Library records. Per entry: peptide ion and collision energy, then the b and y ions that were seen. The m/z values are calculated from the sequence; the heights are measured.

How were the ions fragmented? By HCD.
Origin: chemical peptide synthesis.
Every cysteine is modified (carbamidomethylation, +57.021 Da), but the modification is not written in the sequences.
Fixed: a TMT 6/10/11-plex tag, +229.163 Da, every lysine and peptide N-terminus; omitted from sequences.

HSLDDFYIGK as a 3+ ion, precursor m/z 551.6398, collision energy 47
184.1182 (30) (b1++)
227.6342 (90) (b2++)
284.1762 (20) (b3++)
341.6897 (190) (b4++)
367.2291 (350) (b1+)
376.2757 (190) (y1+)
399.2032 (240) (b5++)
433.2972 (1000) (y2+)
454.2611 (310) (b2+)
546.3813 (310) (y3+)
567.3452 (60) (b3+)
682.3721 (160) (b4+)
709.4446 (50) (y4+)
797.3991 (490) (b5+)
944.4675 (30) (b6+)

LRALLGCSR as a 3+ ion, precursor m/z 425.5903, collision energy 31
175.1190 (330) (y1+)
250.1813 (320) (b2++)
262.1510 (70) (y2+)
285.6999 (70) (b3++)
296.6472 (50) (y5++)
342.2419 (70) (b4++)
343.2543 (80) (b1+)
398.7840 (80) (b5++)
422.1816 (110) (y3+)
427.2947 (150) (b6++)
466.7584 (30) (y8++)
479.2031 (1000) (y4+)
507.3100 (210) (b7++)
550.8260 (250) (b8++)
592.2872 (510) (y5+)
705.3712 (110) (y6+)
776.4083 (150) (y7+)

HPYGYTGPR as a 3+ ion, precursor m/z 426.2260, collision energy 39
175.1190 (60) (y1+)
184.1182 (90) (b1++)
232.6446 (30) (b2++)
272.1717 (40) (y2+)
314.1762 (20) (b3++)
329.1932 (110) (y3+)
342.6870 (40) (b4++)
367.2291 (1000) (b1+)
430.2408 (200) (y4+)
464.2819 (30) (b2+)
593.3042 (70) (y5+)
627.3452 (10) (b3+)
650.3256 (430) (y6+)
684.3667 (40) (b4+)
813.3890 (210) (y7+)
910.4418 (20) (y8+)

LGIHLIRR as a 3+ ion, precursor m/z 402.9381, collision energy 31
175.1190 (790) (y1+)
222.6557 (20) (y3++)
279.1977 (110) (y4++)
325.7130 (530) (b4++)
331.2201 (50) (y2+)
343.2543 (80) (b1+)
347.7272 (190) (y5++)
382.2550 (130) (b5++)
400.2757 (410) (b2+)
404.2692 (50) (y6++)
432.7800 (160) (y7++)
438.7971 (20) (b6++)
444.3041 (220) (y3+)
513.3598 (1000) (b3+)
516.8476 (250) (b7++)
557.3882 (210) (y4+)
650.4187 (210) (b4+)
694.4471 (30) (y5+)
763.5027 (50) (b5+)
876.5869 (40) (b6+)

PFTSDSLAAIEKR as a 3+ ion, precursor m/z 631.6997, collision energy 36
175.1190 (1000) (y1+)
266.6920 (550) (y2++)
331.2133 (100) (y3++)
458.7925 (100) (y6++)
474.2914 (140) (b2+)
532.3768 (140) (y2+)
558.8505 (890) (y8++)
575.3391 (140) (b3+)
616.3640 (150) (y9++)
659.8801 (130) (y10++)
661.4194 (140) (y3+)
710.4039 (260) (y11++)
777.3980 (610) (b5+)
783.9381 (140) (y12++)
845.5406 (210) (y5+)
859.9901 (410) (b12++)
864.4301 (470) (b6+)
916.5778 (240) (y6+)
977.5141 (230) (b7+)
1116.6938 (90) (y8+)
1119.5884 (150) (b9+)
1318.7528 (100) (y10+)
1361.7150 (90) (b11+)
1419.8004 (100) (y11+)

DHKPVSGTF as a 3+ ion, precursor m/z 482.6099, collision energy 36
166.0863 (280) (y1+)
241.6317 (70) (b2++)
267.1339 (60) (y2+)
345.1971 (160) (b1+)
420.2606 (1000) (b3++)
468.7870 (80) (b4++)
482.2561 (110) (b2+)
518.3212 (140) (b5++)
561.8372 (100) (b6++)
590.3480 (150) (b7++)
640.8718 (20) (b8++)
839.5140 (20) (b3+)